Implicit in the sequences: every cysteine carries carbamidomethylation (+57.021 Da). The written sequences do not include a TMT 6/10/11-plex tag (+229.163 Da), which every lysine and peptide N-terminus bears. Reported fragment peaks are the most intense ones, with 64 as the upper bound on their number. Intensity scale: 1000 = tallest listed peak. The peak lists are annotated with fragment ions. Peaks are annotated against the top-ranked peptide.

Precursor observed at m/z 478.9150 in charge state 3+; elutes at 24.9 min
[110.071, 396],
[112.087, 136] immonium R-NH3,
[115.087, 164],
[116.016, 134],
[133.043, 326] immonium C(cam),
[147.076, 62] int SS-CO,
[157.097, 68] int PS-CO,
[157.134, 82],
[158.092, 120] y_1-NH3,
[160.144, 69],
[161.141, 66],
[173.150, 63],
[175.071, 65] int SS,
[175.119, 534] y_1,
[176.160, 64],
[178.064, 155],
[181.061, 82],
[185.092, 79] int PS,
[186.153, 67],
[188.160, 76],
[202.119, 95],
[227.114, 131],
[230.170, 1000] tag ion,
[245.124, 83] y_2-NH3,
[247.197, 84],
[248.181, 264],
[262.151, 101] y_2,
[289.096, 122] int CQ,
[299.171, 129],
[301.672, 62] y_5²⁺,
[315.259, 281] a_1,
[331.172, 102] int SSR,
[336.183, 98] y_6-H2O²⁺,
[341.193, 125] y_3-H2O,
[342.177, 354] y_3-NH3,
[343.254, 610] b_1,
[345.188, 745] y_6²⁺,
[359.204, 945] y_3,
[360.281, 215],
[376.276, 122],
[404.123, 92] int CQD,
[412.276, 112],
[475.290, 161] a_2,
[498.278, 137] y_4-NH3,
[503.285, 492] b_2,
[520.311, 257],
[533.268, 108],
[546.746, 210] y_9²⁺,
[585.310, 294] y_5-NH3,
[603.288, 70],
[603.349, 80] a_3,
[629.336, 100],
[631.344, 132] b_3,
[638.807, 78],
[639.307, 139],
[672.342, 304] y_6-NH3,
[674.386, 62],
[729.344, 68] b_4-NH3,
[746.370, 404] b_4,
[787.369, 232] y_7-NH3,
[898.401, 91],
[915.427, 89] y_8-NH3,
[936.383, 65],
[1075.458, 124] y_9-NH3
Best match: LCQDSSRPSR (prob. 99%)
Chemical formula: C54[13C]4H100N19[15N]O20S; Theoretical neutral mass: 1433.7248 Da; Mass error: -1.1 ppm; Bonds covered: 8 of 9; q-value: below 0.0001; Protein: Serine/threonine-protein kinase DCLK2 (Dclk2, Q6PGN3); Taxon: Mus musculus; Order taken from the database: S6-R7

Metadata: Sample origin: Mus musculus. Recorded for this sample: strain: C57BL/6J background; material: hippocampus; time: postnatal day 20; extract: total proteome (phospho-enrichment flow-through), high-pH reversed-phase fraction; tmt mix: 5 control and 5 Ndr1/2 double knockout hippocampi; fraction: high-pH fraction 4. Cleaved with trypsin. Fragmentation by HCD; spectra measured on Orbitrap Eclipse.